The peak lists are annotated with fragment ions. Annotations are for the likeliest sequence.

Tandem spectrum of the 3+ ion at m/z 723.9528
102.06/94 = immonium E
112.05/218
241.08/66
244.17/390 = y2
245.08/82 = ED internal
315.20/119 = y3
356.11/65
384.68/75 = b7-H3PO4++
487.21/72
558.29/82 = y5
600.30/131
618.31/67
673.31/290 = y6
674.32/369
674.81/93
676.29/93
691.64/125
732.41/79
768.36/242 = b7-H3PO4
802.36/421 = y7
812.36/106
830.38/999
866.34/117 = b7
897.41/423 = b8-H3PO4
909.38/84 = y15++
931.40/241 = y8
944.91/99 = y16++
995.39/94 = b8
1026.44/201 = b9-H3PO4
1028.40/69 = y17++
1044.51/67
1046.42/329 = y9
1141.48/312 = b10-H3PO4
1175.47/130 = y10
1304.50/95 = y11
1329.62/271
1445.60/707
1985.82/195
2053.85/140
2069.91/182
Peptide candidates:
  NS[Phospho]AEREVEEDEEDDQAPK, 99%
Mods: phosphorylation on S2 | Intensity explained: 50% | Cleavages seen: 12 of 17 | Source protein: Msx2-interacting protein (A0A913YPX2) | Location: 733-750 | Taxon: Exaiptasia diaphana | Order taken from the database: E4-V7, D14-Q15, P17-K18

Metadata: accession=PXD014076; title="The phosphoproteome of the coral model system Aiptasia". Taxon: Exaiptasia diaphana. Sample conditions: material: whole anemones; extract: TiO2 phosphopeptide enrichment after high pH fractionation. Enzymatic digestion was performed using trypsin. Charge deconvolution was applied to those fragments whose charge was readable.